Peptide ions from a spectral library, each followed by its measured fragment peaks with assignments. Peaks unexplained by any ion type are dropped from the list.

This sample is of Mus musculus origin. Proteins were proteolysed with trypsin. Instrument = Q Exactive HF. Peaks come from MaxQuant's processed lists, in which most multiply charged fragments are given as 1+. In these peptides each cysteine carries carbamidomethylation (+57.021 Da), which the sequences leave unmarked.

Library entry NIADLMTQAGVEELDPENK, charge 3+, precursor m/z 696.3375
157.097 | 6 "internal GV"
199.107 | 5 "internal PE-CO"
200.139 | 67 "a2"
201.123 | 6 "internal DL-CO"
211.108 | 4 "b2-NH3"
212.103 | 6 "internal TQ-H2O"
227.102 | 15 "internal PE"
228.134 | 27 "b2"
229.118 | 9 "internal DL"
230.113 | 6 "internal TQ"
244.129 | 8 "y4++"
261.155 | 28 "y2"
299.171 | 6 "b3"
300.154 | 11 "internal IAD"
341.146 | 9 "internal PEN"
342.130 | 8 "internal DPE"
372.189 | 5 "y3-H2O"
414.196 | 11 "b4"
469.241 | 6 "y4-H2O"
470.226 | 12 "y4-NH3"
487.251 | 100 "y4"
527.277 | 5 "b5"
602.275 | 15 "y5"
658.322 | 6 "b6"
715.355 | 18 "y6"
844.402 | 14 "y7"
973.449 | 22 "y8"
Assignment confidence: 0.99

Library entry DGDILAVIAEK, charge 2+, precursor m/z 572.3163
84.044 | 4 "E-H2O immonium"
84.080 | 7 "K-NH3 immonium"
86.096 | 100 "L/I immonium"
88.039 | 5 "a1"
129.102 | 8 "y1-H2O"
130.086 | 5 "y1-NH3"
145.060 | 4 "a2"
147.113 | 8 "y1"
173.055 | 13 "b2"
270.070 | 4 "b3-H2O"
276.156 | 4 "y2"
284.195 | 8 "internal LAV"
288.082 | 30 "b3"
347.191 | 8 "y3"
355.234 | 4 "internal AVIA"
460.275 | 6 "y4"
559.341 | 4 "y5"
630.383 | 14 "y6"
743.463 | 13 "y7"
Assignment confidence: 0.99

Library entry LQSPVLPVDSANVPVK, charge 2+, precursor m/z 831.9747
129.102 | 4 "y1-H2O"
147.112 | 7 "y1"
157.096 | 4 "internal SP-CO"
169.133 | 24 "internal PV-CO"
185.091 | 6 "internal SP"
197.128 | 35 "internal PV"
198.087 | 3 "internal QS-H2O"
216.097 | 4 "internal QS"
225.123 | 12 "b2-NH3"
242.149 | 26 "b2"
266.149 | 12 "internal SPV-H2O"
284.160 | 30 "internal SPV"
310.211 | 18 "internal PVL"
312.155 | 11 "b3-NH3"
329.181 | 13 "b3"
343.233 | 23 "y3"
397.244 | 16 "internal SPVL"
442.303 | 3 "y4"
507.285 | 5 "b5-H2O"
525.303 | 2 "b5"
556.347 | 4 "y5"
584.268 | 14 "internal PVDSAN"
714.413 | 10 "y7"
829.443 | 12 "y8"
928.511 | 4 "y9"
1007.540 | 5 "y10-H2O"
1025.561 | 100 "y10"
1138.646 | 19 "y11"
1334.763 | 10 "y13"
Assignment confidence: 0.99

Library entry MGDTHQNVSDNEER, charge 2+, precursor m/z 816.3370
175.118 | 41 "y1"
239.113 | 21 "internal TH"
304.161 | 46 "y2"
514.209 | 27 "a5"
542.203 | 19 "b5"
547.247 | 62 "y4"
614.274 | 31 "y10++"
670.254 | 24 "b6"
749.305 | 75 "y6"
807.327 | 22 "prec-H2O++"
962.413 | 100 "y8"
1073.452 | 41 "y9-NH3"
1090.478 | 54 "y9"
Assignment confidence: 0.99